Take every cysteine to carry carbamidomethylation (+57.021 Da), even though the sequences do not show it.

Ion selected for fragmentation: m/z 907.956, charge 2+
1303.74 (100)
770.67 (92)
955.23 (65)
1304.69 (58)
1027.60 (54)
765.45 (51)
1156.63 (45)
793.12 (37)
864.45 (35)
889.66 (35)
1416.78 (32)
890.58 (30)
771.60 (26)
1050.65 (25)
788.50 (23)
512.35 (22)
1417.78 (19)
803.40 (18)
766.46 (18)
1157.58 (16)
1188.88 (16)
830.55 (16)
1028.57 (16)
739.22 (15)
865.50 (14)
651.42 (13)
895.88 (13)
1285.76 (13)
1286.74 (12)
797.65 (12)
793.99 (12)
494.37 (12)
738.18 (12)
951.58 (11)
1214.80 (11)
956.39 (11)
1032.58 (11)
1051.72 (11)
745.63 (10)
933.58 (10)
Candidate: TPSLIFEYVNNQDFK
Est. probability: 99%
Elemental formula: C84H123N19O26 | Backbone bonds with an ion: 7 of 14
Peak labels: b5-H2O = 494.37, b5 = 512.35, y5 = 651.42, y6 = 765.45, y6 M+1 = 766.46, b7 = 788.50, y7 = 864.45, y7 M+1 = 865.50, b8-H2O = 933.58, b8 = 951.58, y8 = 1027.60, y8 M+1 = 1028.57, b9-H2O = 1032.58, b9 = 1050.65, b9 M+1 = 1051.72, y9 = 1156.63, y9 M+1 = 1157.58, y10-H2O = 1285.76, y10-H2O M+1 = 1286.74, y10 = 1303.74, y10 M+1 = 1304.69, y11 = 1416.78, y11 M+1 = 1417.78

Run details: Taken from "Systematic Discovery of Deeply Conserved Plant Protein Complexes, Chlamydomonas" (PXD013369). The biological material was derived from Chlamydomonas reinhardtii. Experimental condition: run type: fraction series; strain: UTEX 2337 (cell wall-less); material: whole cells; extract: nuclear extract (CelLytic PN kit); method: size exclusion fractionation (BioSep-SEC-s4000), Orbitrap Fusion; fraction: 27. Protease for the digest: trypsin. Fragment tolerance: 0.5 m/z.